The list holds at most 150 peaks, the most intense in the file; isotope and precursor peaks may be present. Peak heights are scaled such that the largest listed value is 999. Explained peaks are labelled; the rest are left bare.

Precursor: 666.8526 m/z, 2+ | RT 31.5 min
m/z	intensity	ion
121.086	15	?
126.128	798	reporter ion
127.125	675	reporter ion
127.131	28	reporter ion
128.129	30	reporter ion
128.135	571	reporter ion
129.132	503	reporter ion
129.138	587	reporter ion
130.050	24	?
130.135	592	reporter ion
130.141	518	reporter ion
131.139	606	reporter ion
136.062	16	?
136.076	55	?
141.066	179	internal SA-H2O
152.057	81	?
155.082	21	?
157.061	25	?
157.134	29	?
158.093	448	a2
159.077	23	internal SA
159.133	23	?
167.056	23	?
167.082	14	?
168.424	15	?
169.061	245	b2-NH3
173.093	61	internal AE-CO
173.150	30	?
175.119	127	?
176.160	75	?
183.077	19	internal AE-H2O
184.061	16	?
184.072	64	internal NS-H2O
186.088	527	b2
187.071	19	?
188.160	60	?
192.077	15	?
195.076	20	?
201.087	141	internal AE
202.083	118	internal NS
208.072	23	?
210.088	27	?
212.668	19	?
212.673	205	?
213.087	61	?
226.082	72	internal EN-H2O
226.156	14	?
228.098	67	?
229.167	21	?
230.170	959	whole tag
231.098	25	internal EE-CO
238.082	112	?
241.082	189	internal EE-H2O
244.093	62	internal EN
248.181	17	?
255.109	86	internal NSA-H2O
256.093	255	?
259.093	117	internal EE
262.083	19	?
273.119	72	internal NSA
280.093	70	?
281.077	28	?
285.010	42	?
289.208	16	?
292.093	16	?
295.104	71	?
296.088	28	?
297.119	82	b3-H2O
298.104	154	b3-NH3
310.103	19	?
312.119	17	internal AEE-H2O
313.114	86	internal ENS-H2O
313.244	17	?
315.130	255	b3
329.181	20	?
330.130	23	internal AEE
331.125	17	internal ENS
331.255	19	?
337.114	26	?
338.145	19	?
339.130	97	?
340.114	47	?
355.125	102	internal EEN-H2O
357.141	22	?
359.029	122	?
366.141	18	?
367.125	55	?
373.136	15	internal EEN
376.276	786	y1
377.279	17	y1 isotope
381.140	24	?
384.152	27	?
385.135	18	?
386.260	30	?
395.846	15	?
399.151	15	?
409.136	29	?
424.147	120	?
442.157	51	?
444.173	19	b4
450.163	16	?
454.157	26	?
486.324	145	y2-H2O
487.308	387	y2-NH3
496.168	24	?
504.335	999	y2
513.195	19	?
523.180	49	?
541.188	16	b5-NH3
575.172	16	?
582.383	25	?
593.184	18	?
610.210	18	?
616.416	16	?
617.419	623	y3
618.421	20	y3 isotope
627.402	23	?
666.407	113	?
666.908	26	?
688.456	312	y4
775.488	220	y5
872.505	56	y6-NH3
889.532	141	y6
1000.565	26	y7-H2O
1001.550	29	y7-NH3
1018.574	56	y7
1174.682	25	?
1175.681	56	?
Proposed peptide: NAEENSAIQK[+229.1629] (99%)
Mods: a TMT 6/10/11-plex tag on K10
Elemental formula: C52[13C]4H94N15[15N]O21
Calculated mass: 1331.6884 Da
Precursor error: +1.7 ppm
Backbone bonds with an ion: 8 of 9
Protein: Mannose-binding protein C (Mbl2, P41317)
Neutral mass: 1331.691 Da

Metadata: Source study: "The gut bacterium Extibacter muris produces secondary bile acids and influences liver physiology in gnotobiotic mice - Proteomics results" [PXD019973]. The biological material was derived from Mus musculus. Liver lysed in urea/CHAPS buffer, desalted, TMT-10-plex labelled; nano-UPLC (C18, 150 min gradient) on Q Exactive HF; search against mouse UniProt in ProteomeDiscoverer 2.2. Sample conditions: material: liver. Cleavage enzyme: trypsin. Spectrometer: Q Exactive HF.